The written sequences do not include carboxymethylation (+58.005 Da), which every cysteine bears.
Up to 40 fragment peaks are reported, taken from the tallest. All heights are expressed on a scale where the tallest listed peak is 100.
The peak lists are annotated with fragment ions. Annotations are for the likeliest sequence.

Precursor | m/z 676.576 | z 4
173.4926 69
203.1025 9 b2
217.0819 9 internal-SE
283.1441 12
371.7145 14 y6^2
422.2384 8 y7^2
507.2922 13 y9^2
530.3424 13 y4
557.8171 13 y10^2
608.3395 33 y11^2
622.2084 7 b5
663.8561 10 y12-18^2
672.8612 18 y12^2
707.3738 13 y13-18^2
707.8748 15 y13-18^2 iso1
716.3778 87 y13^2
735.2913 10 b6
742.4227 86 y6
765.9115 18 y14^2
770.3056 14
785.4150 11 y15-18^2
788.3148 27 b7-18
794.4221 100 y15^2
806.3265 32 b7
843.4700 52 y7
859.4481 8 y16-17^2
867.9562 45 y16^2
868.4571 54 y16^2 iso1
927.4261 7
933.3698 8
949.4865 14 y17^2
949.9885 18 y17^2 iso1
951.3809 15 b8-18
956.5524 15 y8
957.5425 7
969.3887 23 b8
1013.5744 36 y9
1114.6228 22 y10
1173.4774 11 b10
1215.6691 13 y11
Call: TTEECLAYFGVSETTGLTPDQVKR [near certain, 99%]
Molecular formula: C116H183N29O43S
Theoretical neutral mass: 2702.2745 Da
Explained intensity: 88%
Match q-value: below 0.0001
Order not shown by the fragments: E3-C5, P19-D20, Q21-R24

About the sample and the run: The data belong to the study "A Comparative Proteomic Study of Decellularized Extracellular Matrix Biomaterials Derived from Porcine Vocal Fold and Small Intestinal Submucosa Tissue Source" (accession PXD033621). The specimen is from Sus scrofa. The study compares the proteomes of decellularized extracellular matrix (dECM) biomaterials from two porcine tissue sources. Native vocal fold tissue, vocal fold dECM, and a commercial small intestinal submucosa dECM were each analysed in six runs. Conditions of this sample: material: vocal fold; treatment: native (not decellularized). The proteins underwent trypsin digestion. The mass spectrometer was Orbitrap Fusion.